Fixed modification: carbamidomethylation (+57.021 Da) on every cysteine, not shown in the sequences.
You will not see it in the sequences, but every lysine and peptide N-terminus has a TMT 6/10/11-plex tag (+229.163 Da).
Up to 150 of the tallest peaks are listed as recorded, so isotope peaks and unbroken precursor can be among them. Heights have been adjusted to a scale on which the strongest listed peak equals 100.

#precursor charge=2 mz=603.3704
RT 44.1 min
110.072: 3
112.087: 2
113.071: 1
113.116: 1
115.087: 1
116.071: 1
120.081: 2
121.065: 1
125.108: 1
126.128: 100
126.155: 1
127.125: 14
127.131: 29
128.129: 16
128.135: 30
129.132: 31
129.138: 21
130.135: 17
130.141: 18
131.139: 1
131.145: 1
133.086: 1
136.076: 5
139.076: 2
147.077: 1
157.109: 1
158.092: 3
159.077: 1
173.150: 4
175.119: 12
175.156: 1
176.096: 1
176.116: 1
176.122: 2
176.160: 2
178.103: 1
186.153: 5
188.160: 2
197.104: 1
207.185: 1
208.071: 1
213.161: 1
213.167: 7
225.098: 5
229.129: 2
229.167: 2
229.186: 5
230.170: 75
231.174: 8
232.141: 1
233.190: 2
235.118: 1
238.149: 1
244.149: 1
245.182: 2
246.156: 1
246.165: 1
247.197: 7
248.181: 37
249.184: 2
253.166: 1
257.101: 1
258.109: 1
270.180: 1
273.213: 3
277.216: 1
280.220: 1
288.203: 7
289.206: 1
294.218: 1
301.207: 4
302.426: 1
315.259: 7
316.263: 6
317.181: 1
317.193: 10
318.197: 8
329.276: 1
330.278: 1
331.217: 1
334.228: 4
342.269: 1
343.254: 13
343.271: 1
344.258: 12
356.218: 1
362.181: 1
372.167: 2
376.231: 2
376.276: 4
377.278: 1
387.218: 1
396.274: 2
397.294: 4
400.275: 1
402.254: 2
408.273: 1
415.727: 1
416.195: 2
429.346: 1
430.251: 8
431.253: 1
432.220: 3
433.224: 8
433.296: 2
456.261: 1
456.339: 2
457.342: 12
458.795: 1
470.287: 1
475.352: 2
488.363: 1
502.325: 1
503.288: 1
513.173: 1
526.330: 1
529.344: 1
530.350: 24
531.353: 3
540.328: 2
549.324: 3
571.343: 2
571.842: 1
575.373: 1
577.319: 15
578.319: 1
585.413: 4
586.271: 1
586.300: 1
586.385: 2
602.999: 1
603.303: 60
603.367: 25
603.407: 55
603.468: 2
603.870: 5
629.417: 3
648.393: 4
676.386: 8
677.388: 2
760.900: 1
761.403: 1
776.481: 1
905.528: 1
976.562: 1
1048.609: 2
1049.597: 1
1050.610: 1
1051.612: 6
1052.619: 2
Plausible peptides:
* AEFVPGK	99%
Chemical formula: C51[13C]8H94N10[15N]2O14
Calculated mass: 1204.7222 Da
Mass error: +3.4 ppm
Bonds covered: 6 of 6
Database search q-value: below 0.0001
Species: Synechococcus elongatus
Residues whose order the peaks leave open: none
Assignments: 126.128 tag reporter | 230.170 tag ion | 129.132 tag reporter | 128.135 tag reporter | 127.131 tag reporter | 603.367 precursor²⁺ | 530.350 y3 | 129.138 tag reporter | 130.141 tag reporter | 130.135 tag reporter | 128.129 tag reporter | 577.319 b3 | 127.125 tag reporter | 676.386 b4 | 231.174 tag ion isotope | 430.251 b2 | 603.870 precursor²⁺ isotope | 376.276 y1 | 301.207 b1 | 648.393 a4 | 549.324 a3 | 629.417 y4 | 273.213 a1 | 531.353 y3 isotope | 677.388 b4 isotope | 402.254 a2 | 120.081 imm. F | 433.296 y2 | 578.319 b3 isotope | 776.481 y5 | 905.528 y6 | 131.139 tag reporter | 131.145 tag reporter | 431.253 b2 isotope | 377.278 y1 isotope

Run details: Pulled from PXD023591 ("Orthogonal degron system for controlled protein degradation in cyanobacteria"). Species sampled: Synechococcus elongatus PCC 7942 = FACHB-805. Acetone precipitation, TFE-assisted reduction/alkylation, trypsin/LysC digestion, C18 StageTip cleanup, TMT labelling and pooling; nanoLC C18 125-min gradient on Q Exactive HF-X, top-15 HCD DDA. The sample: strain: PCC 7942; method: TMT labelling, nanoLC-MS/MS Q Exactive HF-X, HCD DDA; mixed conditions: uninduced, 2 h induced, 4 h induced degron system (3 replicates each). The enzyme used for digestion was trypsin.